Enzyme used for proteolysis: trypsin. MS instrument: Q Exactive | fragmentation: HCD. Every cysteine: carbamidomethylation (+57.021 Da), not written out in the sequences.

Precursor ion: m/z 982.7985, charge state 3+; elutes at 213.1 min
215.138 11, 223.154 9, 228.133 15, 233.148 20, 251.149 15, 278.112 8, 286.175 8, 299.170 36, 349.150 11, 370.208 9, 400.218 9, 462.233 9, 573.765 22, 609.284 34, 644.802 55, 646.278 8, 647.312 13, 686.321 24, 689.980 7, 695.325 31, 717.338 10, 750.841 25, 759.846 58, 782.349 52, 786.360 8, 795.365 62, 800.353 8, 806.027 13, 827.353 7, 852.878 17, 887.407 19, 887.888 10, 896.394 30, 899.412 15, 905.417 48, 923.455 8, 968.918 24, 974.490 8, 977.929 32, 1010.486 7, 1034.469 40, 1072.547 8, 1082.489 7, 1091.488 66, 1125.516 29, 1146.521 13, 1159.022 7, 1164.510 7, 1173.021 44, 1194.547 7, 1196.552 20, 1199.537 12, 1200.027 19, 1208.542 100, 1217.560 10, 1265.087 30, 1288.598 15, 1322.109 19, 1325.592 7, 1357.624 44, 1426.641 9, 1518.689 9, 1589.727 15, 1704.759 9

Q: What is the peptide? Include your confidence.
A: HIQSNHGLSGDAATEAN[Deamidated]SYINYAINALT, near certain

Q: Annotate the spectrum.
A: y2-H2O = 215.138; a2 = 223.154; IN internal = 228.133; y2 = 233.148; b2 = 251.149; NY internal = 278.112; y3-H2O = 286.175; AIN internal = 299.170; NYA internal = 349.150; AINA internal = 370.208; y4-H2O = 400.218; INYA internal = 462.233; b11++ = 573.765; b12++ = 609.284; b13++ = 644.802; b14-H2O++ = 686.321; b14++ = 695.325; b6 = 717.338; b15-H2O++ = 750.841; b15++ = 759.846; b16-H2O++ = 786.360; b16++ = 795.365; b17++ = 852.878; b18-NH3++ = 887.888; b18++ = 896.394; y26+++ = 899.412; b19-H2O++ = 968.918; b19++ = 977.929; b20++ = 1034.469; b21-H2O++ = 1082.489; b21++ = 1091.488; b11 = 1146.521; b22-NH3++ = 1164.510; b22++ = 1173.021; b23-NH3++ = 1200.027; b23++ = 1208.542; b12 = 1217.560; b24++ = 1265.087; b13 = 1288.598; b25++ = 1322.109; b26++ = 1357.624; b15 = 1518.689; b16 = 1589.727; b17 = 1704.759